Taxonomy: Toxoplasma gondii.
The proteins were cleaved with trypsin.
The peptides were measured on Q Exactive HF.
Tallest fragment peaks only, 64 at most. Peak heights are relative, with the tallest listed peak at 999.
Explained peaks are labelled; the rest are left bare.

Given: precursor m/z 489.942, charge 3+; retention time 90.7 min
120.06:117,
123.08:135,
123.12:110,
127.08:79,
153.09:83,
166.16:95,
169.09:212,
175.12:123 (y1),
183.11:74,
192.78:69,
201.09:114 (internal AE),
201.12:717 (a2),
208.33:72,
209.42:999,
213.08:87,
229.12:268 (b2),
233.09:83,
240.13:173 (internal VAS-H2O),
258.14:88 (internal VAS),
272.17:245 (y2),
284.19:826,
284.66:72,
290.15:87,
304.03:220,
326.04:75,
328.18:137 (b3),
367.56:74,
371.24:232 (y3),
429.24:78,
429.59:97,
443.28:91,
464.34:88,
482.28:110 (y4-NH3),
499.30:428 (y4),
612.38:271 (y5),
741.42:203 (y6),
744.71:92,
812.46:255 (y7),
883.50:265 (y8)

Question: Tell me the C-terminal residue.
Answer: Arginine, i.e. R.

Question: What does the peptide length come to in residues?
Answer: Its length is 14 residues.

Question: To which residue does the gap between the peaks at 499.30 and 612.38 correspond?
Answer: The residue mass of leucine or isoleucine (L/I) is 113.08, which matches the gap of 113.08.

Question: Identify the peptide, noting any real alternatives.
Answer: DLVASVAAELQVPR
Probability: 99%

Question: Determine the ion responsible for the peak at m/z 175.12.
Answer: It is y1 at m/z 175.12: the last residue (R), charge 1+.

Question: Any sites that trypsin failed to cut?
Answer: No missed sites.

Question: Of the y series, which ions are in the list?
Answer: y1, y2, y3, y4, y5, y6, y7 and y8.

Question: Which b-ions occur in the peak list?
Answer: b2 and b3.